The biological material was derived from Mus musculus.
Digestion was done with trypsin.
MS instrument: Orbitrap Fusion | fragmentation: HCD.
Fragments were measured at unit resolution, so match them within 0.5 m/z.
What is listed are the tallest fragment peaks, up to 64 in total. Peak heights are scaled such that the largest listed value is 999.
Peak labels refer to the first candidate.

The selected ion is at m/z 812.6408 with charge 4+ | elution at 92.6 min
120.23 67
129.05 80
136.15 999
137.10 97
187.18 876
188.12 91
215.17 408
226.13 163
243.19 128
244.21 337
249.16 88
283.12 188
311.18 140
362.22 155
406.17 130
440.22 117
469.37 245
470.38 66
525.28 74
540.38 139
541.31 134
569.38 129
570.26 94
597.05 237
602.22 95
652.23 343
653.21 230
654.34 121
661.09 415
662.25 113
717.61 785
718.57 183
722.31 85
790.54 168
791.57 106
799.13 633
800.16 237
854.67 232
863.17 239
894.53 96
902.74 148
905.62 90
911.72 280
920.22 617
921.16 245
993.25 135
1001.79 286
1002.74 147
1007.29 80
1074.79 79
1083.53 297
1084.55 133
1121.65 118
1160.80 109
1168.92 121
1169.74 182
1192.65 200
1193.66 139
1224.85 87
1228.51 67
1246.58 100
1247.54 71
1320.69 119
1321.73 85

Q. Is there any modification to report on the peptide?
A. No, nothing to report.

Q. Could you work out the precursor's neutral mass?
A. 3246.534 Da, calculated as (m/z − 1.00728) × 4.

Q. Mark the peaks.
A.
136.15	immonium Y
187.18	a2
717.61	y13²⁺
799.13	y14²⁺
920.22	y16²⁺
661.09	y12²⁺
215.17	b2
244.21	y2
1083.53	b9
1001.79	y17²⁺
469.37	y4
863.17	y15²⁺
597.05	y11²⁺
1192.65	y11
790.54	y7
362.22	b3
540.38	y5
1193.66	y11+i
1084.55	b9+i
1320.69	y12
1121.65	y10
791.57	y7+i
1246.58	b10
905.62	y8
1321.73	y12+i
129.05	y1-H2O
1074.79	y18-NH3²⁺
525.28	b4
1247.54	b10+i
120.23	immonium F
1228.51	b10-H2O
470.38	y4+i

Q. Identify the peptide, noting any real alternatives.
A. TIFYEEQGDYYNQYIQACLDHLAPKPK, 99%

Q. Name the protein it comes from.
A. IQ motif containing GTPase activating protein 3 (Iqgap3, F8VQ29), residues 1499 to 1525.

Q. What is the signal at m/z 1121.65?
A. The peak at m/z 1121.65 belongs to y10, i.e. the last 10 residues (CLDHLAPKPK), charge 1+.

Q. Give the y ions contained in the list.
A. y2, y4, y5, y7, y8, y10, y11, y12, y13, y14, y15, y16 and y17.